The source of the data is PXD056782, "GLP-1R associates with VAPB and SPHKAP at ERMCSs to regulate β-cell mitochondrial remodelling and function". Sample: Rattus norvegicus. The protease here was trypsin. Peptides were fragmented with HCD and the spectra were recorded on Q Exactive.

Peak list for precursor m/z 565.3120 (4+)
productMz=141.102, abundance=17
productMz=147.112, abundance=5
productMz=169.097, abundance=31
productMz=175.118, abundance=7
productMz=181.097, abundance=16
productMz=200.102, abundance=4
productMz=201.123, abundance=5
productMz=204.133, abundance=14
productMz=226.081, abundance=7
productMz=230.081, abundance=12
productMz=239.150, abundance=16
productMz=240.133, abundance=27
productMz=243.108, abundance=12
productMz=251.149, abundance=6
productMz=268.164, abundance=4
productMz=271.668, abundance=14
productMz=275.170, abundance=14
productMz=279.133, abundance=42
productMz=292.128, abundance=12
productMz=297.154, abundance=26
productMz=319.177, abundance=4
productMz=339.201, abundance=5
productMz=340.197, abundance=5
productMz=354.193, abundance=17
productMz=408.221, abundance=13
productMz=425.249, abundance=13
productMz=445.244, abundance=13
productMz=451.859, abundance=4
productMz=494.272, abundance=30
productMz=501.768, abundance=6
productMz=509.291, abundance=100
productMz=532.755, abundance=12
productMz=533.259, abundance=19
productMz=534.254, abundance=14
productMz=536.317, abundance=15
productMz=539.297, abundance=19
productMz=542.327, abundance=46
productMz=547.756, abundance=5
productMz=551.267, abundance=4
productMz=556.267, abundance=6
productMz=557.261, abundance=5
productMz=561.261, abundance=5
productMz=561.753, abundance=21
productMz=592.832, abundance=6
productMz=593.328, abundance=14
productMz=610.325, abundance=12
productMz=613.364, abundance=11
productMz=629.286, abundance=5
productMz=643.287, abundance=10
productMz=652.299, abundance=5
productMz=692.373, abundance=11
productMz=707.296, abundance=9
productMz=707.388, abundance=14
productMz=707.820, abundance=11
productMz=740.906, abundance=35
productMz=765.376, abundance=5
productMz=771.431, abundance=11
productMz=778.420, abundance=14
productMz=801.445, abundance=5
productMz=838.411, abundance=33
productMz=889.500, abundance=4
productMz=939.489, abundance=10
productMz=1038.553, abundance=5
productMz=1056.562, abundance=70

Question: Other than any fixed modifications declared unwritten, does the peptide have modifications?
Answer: None.

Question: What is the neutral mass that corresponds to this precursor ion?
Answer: 2257.219 Da, which is the difference m/z − 1.00728 multiplied by 4.

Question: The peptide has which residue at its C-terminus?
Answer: Lysine, K.

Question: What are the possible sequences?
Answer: NQKPAPAAPAQKPGTSTAPAVAGK (secure)

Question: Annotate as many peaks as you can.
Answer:
  147.112 y1
  204.133 y2
  226.081 b2-NH3
  240.133 int APA
  243.108 b2
  268.164 int PAV
  271.668 y6 2+
  275.170 y3
  297.154 int PAQ
  339.201 int APAV
  354.193 b7 2+
  408.221 int PAPAA
  425.249 int QKPA
  494.272 y16 3+
  542.327 y6
  592.832 y13 2+
  613.364 y7
  692.373 y15 2+
  740.906 y16 2+
  778.420 b8
  801.445 y9
  1038.553 y12-H2O
  1056.562 y12

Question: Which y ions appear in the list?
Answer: y1, y2, y3, y6, y7, y9, y12, y13, y15 and y16.